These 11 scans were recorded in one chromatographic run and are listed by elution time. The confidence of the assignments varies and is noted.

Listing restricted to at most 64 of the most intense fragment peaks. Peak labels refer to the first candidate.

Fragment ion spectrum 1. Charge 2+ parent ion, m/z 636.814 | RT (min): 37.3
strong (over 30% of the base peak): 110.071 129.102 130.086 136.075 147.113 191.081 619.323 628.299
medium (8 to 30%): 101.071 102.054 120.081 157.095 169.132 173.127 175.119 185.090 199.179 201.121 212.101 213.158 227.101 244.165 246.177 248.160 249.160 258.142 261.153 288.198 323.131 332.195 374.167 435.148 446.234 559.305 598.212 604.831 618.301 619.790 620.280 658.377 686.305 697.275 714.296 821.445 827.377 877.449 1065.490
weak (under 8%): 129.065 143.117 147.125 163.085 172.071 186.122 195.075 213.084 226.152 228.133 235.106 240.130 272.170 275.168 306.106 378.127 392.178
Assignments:
101.071  imm. Q
102.054  imm. E
129.102  y1-18
130.086  y1-17
136.075  imm. Y
147.113  y1
186.122  b2
258.142  y2-17
275.168  y2
306.106  b3-17
323.131  b3
332.195  y3
374.167  EYV-18 internal
392.178  EYV internal
435.148  b4-17
446.234  y4
559.305  y5
598.212  b5-17
628.299  precursor-17^2
658.377  y6
686.305  a6
697.275  b6-17
714.296  b6
821.445  y7
827.377  b7
Assignment: KGDEYVINGQK plus a sodium ion in place of a proton (+21.982 Da), site not determined
Certainty: probable
Taxon: Mus musculus

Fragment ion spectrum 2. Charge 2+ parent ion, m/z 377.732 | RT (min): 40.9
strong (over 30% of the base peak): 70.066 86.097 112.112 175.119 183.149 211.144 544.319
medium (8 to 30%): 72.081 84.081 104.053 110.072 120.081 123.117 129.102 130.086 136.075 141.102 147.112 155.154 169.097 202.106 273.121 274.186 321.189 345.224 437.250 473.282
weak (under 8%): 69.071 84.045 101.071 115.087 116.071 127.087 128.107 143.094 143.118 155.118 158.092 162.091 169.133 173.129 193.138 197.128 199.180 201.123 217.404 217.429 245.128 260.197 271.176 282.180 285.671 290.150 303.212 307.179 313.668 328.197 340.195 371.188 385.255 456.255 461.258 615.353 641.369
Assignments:
84.045  imm. Q-17
86.097  imm. L/I
101.071  imm. Q
112.112  a1
158.092  y1-17
175.119  y1
183.149  a2
211.144  b2
271.176  y2-17
282.180  b3
328.197  y3-17
345.224  y3
456.255  y4-17
473.282  y4
544.319  y5
615.353  y6
Assignment: [Delta:H(2)C(2)]-IAAQGIR
Certainty: favoured

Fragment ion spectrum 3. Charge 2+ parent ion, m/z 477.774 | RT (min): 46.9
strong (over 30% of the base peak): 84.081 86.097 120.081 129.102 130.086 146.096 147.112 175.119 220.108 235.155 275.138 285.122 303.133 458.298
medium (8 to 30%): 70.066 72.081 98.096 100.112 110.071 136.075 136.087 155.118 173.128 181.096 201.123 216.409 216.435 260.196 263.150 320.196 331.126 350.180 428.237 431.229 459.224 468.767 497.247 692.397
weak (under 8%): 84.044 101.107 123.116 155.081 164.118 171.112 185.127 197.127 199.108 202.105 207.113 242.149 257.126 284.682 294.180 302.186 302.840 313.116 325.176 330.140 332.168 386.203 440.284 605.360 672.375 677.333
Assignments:
70.066  imm. P
72.081  imm. V
84.081  imm. K-17
86.097  imm. L/I
98.096  a1
101.107  imm. K
110.071  imm. H
120.081  imm. F
129.102  y1-18
130.086  y1-17
147.112  y1
235.155  a2
260.196  y2
263.150  b2
294.180  y5-18^2
332.168  b3-18
350.180  b3
440.284  y4-18
458.298  y4
468.767  precursor-18^2
497.247  b4
605.360  y5
677.333  b6-18
692.397  y6
Assignment: [Delta:H(2)C(2)]-VHSFPTLK
Certainty: favoured

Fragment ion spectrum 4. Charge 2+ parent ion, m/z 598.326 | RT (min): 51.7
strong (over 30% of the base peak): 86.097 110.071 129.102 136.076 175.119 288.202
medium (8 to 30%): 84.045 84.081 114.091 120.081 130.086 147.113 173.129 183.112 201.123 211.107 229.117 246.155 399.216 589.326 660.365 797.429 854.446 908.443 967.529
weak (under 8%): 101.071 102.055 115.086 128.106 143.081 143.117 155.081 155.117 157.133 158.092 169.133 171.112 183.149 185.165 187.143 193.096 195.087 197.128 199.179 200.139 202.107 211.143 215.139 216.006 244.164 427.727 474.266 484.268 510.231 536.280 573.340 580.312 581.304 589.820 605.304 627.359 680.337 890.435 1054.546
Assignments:
86.097  imm. L/I
110.071  imm. H
114.091  a1
143.117  LG-28 internal
158.092  y1-17
171.112  LG internal
175.119  y1
195.087  GH internal
201.123  a2
211.107  b2-18
229.117  b2
288.202  y2
427.727  y8^2
474.266  y4
484.268  y9^2
536.280  b5
573.340  y5
605.304  b6-18
660.365  y6
797.429  y7
854.446  y8
890.435  b9-18
908.443  b9
967.529  y9
Assignment: [Acetyl]-VSLGHSVADLR
Certainty: probable
Matched intensity: 55%
Taxon: Mus musculus

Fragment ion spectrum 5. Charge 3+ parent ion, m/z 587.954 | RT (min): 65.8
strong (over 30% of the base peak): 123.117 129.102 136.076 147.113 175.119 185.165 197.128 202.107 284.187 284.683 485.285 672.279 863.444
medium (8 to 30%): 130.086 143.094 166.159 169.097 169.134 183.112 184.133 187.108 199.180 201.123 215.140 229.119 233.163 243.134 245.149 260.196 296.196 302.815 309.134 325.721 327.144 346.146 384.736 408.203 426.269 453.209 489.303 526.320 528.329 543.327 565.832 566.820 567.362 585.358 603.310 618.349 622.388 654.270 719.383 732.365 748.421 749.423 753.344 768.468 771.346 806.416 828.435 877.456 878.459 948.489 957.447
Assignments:
129.102  y1-18
130.086  y1-17
147.113  y1
201.123  y4-17^2
260.196  y2
309.134  b2-18
327.144  b2
408.203  b3-18
489.303  y5
603.310  y12^2
618.349  y6
654.270  b5-18
672.279  b5
719.383  y7
753.344  b6-18
771.346  b6
806.416  y8
863.444  y9
Assignment: [Acetyl]-FHVMDVQGSTEASAIK
Certainty: favoured

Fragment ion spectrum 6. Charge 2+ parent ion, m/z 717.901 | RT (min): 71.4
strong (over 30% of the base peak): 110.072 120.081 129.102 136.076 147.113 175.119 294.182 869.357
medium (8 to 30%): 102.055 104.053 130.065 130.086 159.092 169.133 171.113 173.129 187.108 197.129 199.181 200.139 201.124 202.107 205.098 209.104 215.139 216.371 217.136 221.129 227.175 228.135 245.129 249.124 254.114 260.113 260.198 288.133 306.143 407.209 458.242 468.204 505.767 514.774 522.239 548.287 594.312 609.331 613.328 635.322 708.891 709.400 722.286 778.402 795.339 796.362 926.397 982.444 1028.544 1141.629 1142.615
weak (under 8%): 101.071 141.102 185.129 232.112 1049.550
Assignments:
102.055  imm. E
120.081  imm. F
129.102  y1-18
130.086  y1-17
147.113  y1
294.182  y2
505.767  b9-18^2
514.774  b9^2
613.328  b5
708.891  precursor-18^2
709.400  y6
1028.544  b9
1141.629  b10
Assignment: [Acetyl]-RVSVELTNSLFK
Certainty: outside chance

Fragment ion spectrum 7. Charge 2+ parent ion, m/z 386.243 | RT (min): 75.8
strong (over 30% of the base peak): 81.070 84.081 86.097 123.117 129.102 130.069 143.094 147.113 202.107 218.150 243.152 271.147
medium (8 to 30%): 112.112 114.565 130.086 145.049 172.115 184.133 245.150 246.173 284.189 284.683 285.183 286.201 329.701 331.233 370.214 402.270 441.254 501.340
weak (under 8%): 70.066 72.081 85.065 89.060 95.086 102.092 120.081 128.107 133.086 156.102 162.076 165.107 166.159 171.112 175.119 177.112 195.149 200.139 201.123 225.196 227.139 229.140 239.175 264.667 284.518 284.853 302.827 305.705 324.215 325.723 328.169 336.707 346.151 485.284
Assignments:
72.081  imm. V
84.081  imm. K-17
86.097  imm. L/I
112.112  a1
129.102  y1-18
130.086  y1-17
147.113  y1
200.139  y2-18
201.123  y2-17
218.150  y2
243.152  a2
271.147  b2
331.233  y3
370.214  b3
402.270  y4
441.254  b4
501.340  y5
Assignment: [Delta:H(2)C(2)]-LMVALAK
Certainty: probable
Matched intensity: 39%
Taxon: Mus musculus

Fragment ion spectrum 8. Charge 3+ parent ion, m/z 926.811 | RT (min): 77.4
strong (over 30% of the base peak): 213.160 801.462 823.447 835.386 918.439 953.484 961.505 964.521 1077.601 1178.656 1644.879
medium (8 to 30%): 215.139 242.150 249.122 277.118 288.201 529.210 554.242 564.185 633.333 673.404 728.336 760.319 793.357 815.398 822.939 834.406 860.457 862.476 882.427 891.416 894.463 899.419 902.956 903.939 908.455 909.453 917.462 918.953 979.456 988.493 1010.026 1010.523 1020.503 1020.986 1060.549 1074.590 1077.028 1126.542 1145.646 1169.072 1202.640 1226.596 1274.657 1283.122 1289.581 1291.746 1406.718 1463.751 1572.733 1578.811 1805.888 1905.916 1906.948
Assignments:
213.160  b2
822.939  y13^2
823.447  y13^2+i
902.956  y14^2
953.484  y15^2
1010.026  y16^2
1010.523  y16^2+i
1060.549  y17^2
1145.646  y9
1169.072  y19^2
1226.596  y20^2
1283.122  y21^2
1644.879  y13
Assignment: IVLDGC[Carbamidomethyl]TITC[Carbamidomethyl]PC[Carbamidomethyl]LEYENRPLLIK isolated at M+1
Certainty: probable
Matched intensity: 23%
Taxon: Mus musculus

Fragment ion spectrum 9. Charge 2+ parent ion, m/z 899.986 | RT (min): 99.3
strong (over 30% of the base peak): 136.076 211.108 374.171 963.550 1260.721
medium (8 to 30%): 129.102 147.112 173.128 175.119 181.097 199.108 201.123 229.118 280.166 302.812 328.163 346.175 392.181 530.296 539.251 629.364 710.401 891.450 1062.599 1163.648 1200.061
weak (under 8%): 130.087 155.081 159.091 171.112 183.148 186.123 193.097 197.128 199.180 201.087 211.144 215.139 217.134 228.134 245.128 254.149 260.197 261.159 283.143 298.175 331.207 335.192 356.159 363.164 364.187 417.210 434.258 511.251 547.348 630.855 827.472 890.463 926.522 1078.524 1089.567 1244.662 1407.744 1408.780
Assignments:
129.102  y1-18
130.087  y1-17
136.076  imm. Y
147.112  y1
155.081  PG internal
171.112  PT-28 internal
181.097  PT-18 internal
197.128  VP internal
199.108  PT internal
201.123  a2
211.108  b2-18
217.134  FP-28 internal
229.118  b2
245.128  FP internal
254.149  VPG internal
280.166  PTV-18 internal
298.175  PTV internal
328.163  FPT-18 internal
335.192  y3
346.175  FPT internal
364.187  a3
374.171  b3-18
392.181  b3
417.210  PGVY internal
434.258  y4
511.251  a4
530.296  PGVYI internal
539.251  b4
547.348  y5
629.364  PGVYIV internal
630.855  y12^2
710.401  y6
963.550  y9
1062.599  y10
1089.567  b10
1163.648  y11
1260.721  y12
Assignment: [Acetyl]-VSYFPTVPGVYIVSTK
Certainty: probable
Matched intensity: 77%
Taxon: Mus musculus

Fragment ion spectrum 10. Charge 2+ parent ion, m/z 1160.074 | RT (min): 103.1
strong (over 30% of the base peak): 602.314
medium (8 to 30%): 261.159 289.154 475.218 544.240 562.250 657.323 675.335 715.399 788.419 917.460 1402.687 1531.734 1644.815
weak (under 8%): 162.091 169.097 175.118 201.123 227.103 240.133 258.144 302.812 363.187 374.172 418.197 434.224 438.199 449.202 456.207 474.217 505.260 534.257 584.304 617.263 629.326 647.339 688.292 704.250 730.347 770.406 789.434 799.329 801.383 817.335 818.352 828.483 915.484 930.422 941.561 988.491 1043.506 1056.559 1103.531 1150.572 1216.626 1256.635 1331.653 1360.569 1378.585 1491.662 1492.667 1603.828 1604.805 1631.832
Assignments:
169.097  PA internal
201.123  SI internal
240.133  PAA internal
258.144  y2-18
261.159  a2
289.154  b2
363.187  y3
418.197  b3
434.224  y4
456.207  PAASE internal
475.218  b4
505.260  y5
534.257  a5
544.240  b5-18
562.250  b5
584.304  y6-18
602.314  y6
647.339  a6
657.323  b6-18
675.335  b6
715.399  y7
770.406  b7-18
788.419  b7
828.483  y8
917.460  b8
941.561  y9
988.491  b9
1103.531  b10
1216.626  y11
1331.653  y12
1360.569  b12-18
1378.585  b12
1402.687  y13
1491.662  b13
1492.667  b13+i
1531.734  y14
1644.815  y15
Assignment: [Delta:H(2)C(2)]-VYEGSILEADC[Carbamidomethyl]DILIPAASEK
Certainty: probable
Matched intensity: 84%
Taxon: Mus musculus

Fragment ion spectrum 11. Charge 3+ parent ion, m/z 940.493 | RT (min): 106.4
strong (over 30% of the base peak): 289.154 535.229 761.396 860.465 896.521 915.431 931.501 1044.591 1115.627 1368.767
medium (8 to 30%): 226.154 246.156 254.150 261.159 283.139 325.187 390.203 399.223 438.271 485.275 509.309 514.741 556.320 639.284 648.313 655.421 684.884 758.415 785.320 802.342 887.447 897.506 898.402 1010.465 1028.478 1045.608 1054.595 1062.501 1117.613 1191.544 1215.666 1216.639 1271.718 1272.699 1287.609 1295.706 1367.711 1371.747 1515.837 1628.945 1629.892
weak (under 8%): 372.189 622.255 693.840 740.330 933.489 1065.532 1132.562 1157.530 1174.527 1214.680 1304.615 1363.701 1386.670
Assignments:
246.156  y2
254.150  PGV internal
261.159  a2
283.139  PGQ internal
289.154  b2
325.187  PGVA internal
372.189  b3-18
390.203  b3
438.271  PGVAL internal
509.309  PGVALA internal
535.229  y4
648.313  y5
684.884  y13^2
758.415  y14^2
761.396  y6
860.465  y7
931.501  y8
1010.465  b10-18
1028.478  b10
1044.591  y9
1115.627  y10
1174.527  b11-17
1191.544  b11
1214.680  y11
1271.718  y12
1287.609  b12-17
1304.615  b12
1368.767  y13
1515.837  y14
Assignment: [Acetyl]-VFTPGQGNNAYIFPGVALAVILC[Carbamidomethyl]EAR
Certainty: favoured

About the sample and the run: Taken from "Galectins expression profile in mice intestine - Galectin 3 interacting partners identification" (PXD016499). The material is from Mus musculus. Recorded for this sample: strain: C57BL/6; material: jejunum enterocytes. The enzyme used for digestion was trypsin. Tandem mass spectra were obtained by HCD.